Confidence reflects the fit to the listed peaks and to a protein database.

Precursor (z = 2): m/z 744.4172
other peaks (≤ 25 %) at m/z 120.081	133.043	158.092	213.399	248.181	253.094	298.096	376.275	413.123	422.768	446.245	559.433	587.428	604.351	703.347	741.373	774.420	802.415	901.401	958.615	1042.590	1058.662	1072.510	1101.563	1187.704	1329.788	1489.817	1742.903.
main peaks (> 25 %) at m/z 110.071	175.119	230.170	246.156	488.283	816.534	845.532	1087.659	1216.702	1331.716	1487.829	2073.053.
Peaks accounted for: y1 = 175.119; y9 = 1042.590; b2 = 446.245; b4 = 703.347; b5 = 802.415; b8 = 1101.563; y1-NH3 = 158.092; a5 = 774.420; precursor = 1487.829; cleaved tag = 230.170
Likeliest peptide: [TMT6plex]-TDQEVLGELVR, almost certain
Chemical formula: C61[13C]4H111N16[15N]O22
Calculated mass: 1486.8194 Da
Error: +0.3 ppm
Backbone bonds with an ion: 5 of 10
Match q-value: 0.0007
From protein: Growth hormone-regulated TBC protein 1 (GRTP1, Q5TC63)
Location: 199-209
Taxon: Homo sapiens
Neutral mass: 1486.820 Da
Residues whose order the peaks leave open: T1-D2, Q3-E4, L6-E8, L9-V10

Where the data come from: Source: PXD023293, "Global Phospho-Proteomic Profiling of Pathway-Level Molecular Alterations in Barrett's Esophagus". Organism of origin: Homo sapiens. The sample: material: esophageal biopsy; multiplexed: Barrett's esophagus, paired adjacent normal and non-Barrett's control biopsies. Digestion of the proteins employed trypsin. Acquired on Q Exactive HF-X. Processing: isotope clusters collapsed and converted to charge 1; other peaks left as measured.